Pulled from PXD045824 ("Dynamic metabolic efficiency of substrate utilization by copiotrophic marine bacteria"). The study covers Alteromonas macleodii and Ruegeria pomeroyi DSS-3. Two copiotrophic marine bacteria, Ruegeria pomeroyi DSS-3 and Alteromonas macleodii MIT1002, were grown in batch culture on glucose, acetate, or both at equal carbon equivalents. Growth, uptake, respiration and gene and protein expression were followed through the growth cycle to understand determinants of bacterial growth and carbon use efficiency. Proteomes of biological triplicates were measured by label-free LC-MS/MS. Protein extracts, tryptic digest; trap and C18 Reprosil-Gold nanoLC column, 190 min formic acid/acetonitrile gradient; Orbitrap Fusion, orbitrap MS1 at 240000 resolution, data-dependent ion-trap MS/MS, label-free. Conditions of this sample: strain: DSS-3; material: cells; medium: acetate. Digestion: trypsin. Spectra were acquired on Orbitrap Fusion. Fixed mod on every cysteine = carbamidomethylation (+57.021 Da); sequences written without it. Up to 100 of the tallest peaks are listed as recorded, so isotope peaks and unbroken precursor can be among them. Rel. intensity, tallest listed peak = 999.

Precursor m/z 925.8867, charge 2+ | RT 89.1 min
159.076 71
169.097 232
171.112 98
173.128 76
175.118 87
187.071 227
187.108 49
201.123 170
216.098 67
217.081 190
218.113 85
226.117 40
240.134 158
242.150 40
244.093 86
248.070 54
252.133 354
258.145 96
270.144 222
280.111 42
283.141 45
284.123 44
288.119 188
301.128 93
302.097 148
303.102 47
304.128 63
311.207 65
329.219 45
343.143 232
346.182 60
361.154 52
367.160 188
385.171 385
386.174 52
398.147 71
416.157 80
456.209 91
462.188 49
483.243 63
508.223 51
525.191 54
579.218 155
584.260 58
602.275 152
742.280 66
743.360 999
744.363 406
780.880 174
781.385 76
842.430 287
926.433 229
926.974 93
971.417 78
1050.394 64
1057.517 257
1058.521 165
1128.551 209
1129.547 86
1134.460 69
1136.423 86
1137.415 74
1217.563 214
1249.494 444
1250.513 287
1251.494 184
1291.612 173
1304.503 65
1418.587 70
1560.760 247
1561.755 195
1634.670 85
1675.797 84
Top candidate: ISCFYYHYDPATDAGA (0.90)
Modified residues: only the fixed ones; Molecular formula: C84H111N19O27S; Monoisotopic mass: 1849.7618 Da; Intensity explained: 14%; From protein: Glyoxalase/fosfomycin resistance/dioxygenase domain-containing protein (SPO0922, Q5LUY0); Position in protein: 121-136; Taxon: Ruegeria pomeroyi; Observed mass: 1849.759 Da; Order taken from the database: I1-S2, Y5-H7, P10-D13, A14-A16
Peaks accounted for:
173.13,a(2)
201.12,b(2)
218.11,y(3)
343.14,b(3)-H2O
361.15,b(3)
508.22,b(4)
584.26,y(7)-H2O
602.28,y(7)
971.42,b(7)
1134.46,b(8)
1249.49,b(9)